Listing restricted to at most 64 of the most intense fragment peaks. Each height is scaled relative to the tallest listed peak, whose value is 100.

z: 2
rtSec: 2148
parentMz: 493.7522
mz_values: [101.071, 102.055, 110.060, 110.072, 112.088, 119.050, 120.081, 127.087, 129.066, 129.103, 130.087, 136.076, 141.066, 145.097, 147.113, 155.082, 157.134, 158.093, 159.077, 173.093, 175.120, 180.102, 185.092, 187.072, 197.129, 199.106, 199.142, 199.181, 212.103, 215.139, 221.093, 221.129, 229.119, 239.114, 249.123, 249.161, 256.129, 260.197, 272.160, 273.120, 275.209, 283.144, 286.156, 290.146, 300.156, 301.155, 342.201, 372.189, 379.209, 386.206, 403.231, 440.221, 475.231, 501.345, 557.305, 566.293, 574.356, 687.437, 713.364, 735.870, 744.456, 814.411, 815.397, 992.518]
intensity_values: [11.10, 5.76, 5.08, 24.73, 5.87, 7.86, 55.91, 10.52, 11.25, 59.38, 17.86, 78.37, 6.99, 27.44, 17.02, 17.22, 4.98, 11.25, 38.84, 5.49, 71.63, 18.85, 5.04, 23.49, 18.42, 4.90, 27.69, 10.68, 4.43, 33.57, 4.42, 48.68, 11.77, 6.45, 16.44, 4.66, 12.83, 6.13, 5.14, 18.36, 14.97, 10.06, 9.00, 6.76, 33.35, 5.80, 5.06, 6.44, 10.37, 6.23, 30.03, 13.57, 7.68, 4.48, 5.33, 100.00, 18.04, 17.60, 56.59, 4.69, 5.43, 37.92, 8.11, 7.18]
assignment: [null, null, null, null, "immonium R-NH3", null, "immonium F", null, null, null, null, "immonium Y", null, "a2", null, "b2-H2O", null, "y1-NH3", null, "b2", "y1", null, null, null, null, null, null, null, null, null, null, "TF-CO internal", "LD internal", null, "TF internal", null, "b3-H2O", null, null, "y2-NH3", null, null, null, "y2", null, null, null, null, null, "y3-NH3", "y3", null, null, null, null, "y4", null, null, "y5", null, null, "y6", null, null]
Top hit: ATTFYLDR
Confidence in the match: very high, 99%
Close rivals: -
Formula: C45H67N11O14
Calculated mass: 985.4869 Da
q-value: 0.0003
Protein: RNA-binding protein KhpB N-terminal domain-containing protein (TPE_0573, S6A820)
Neutral mass: 985.490 Da

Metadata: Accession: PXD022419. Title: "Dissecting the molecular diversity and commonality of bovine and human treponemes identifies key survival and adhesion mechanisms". Experimental condition: organism: Treponema pedis; material: cell pellet. The enzyme used for digestion was trypsin. Instrument for these spectra: Q Exactive.